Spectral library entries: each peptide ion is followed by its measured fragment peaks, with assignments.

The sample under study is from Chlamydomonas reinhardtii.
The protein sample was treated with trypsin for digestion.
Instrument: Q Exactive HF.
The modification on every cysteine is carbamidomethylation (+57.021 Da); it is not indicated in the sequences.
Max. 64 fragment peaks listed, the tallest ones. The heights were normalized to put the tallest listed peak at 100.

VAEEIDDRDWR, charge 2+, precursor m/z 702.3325
129.102 [4],
169.097 [1],
171.113 [2] "b2+",
175.119 [5] "y1+",
185.128 [1],
201.087 [1],
204.134 [3],
212.103 [2],
216.098 [1],
226.119 [1],
241.081 [2],
259.093 [2],
272.171 [1],
293.218 [2],
300.153 [1] "b3+",
304.346 [1],
313.259 [2],
315.166 [1],
316.666 [2],
319.160 [3],
330.127 [2] "AEE internal",
356.108 [2],
361.198 [31] "y2+",
387.159 [3] "DDR internal",
432.244 [2],
446.262 [2],
448.756 [2],
470.154 [4],
488.160 [2],
518.713 [2],
530.252 [3],
542.176 [4],
543.272 [3],
559.199 [6],
560.339 [5],
604.252 [3],
610.240 [3],
628.340 [5],
633.337 [4],
642.341 [6],
675.369 [4],
746.397 [26],
747.352 [5] "y5+",
843.466 [7],
845.474 [11],
860.746 [6],
880.358 [7],
889.435 [6],
972.447 [14],
1043.462 [100] "b9+",
1090.456 [9],
1339.717 [9],
1404.686 [36]
Posterior probability: 90%

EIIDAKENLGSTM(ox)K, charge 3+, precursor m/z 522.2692
115.087 [3],
129.102 [8] "y1-H2O+",
157.134 [12],
185.129 [10],
197.128 [5],
215.139 [9] "a2+",
256.165 [5],
285.156 [6],
301.060 [3],
400.268 [7],
457.237 [4] "b8++",
475.249 [6] "y5-CH4SO+",
478.239 [3],
482.225 [5] "y4+",
489.270 [3],
514.245 [3],
538.769 [3] "y10-H2O++",
539.253 [19] "y5+",
585.301 [6],
616.340 [7],
622.318 [3],
640.340 [3],
652.331 [7] "y6+",
659.300 [4],
669.351 [13],
671.332 [6],
686.349 [6],
688.894 [5],
689.389 [9],
697.373 [8],
713.395 [100],
739.408 [4],
741.331 [4],
756.352 [6],
766.377 [11] "y7+",
826.478 [8],
831.408 [22],
879.406 [5],
883.500 [42],
895.426 [23] "y8+",
1020.553 [23],
1020.557 [7],
1023.519 [8] "y9+",
1030.554 [6] "y10-CH4SO+",
1043.505 [27],
1044.492 [7],
1094.553 [13] "y10+",
1096.583 [21],
1145.578 [20] "y11-CH4SO+",
1190.614 [12],
1209.574 [28] "y11+",
1254.631 [20] "b12-NH3+",
1258.669 [9] "y12-CH4SO+",
1289.698 [12],
1321.665 [19],
1323.649 [6],
1353.691 [13],
1403.738 [16],
1468.723 [24],
1564.741 [11],
1621.775 [36],
1628.752 [12],
1685.776 [40],
1692.802 [16]
Posterior probability: 99%

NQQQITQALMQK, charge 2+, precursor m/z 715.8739
101.071 [1] "Q immonium",
120.081 [1],
129.103 [2] "y1-H2O+",
132.077 [2],
136.076 [3],
147.113 [2] "y1+",
175.119 [2],
217.082 [6],
226.083 [3] "b2-NH3+",
228.134 [3],
230.115 [1],
243.109 [5] "b2+",
248.162 [3],
258.146 [3] "y2-NH3+",
265.119 [2],
270.145 [1],
275.172 [2] "y2+",
286.141 [2],
293.115 [3],
301.151 [2] "TQA internal",
316.151 [5],
330.146 [2],
333.178 [2],
337.112 [2],
357.177 [2],
371.167 [3] "b3+",
381.212 [2],
406.212 [7] "y3+",
414.234 [2] "ITQA internal",
427.217 [2],
436.221 [2],
443.238 [2],
445.216 [2],
454.231 [2],
462.467 [2],
464.192 [2],
476.254 [35],
482.198 [3] "b4-NH3+",
483.292 [1],
499.230 [3] "b4+",
510.285 [5],
514.255 [4],
519.298 [4] "y4+",
550.775 [2],
590.330 [10] "y5+",
615.765 [5],
624.299 [4],
678.344 [11],
692.323 [8],
699.358 [5],
701.361 [4] "y6-NH3+",
707.281 [2],
805.383 [9],
819.438 [26] "y7+",
840.511 [5],
864.410 [7],
892.453 [7],
895.471 [6],
932.525 [12] "y8+",
971.481 [14],
989.498 [100],
1060.577 [12] "y9+",
1100.531 [9],
1179.549 [8]
Posterior probability: 99%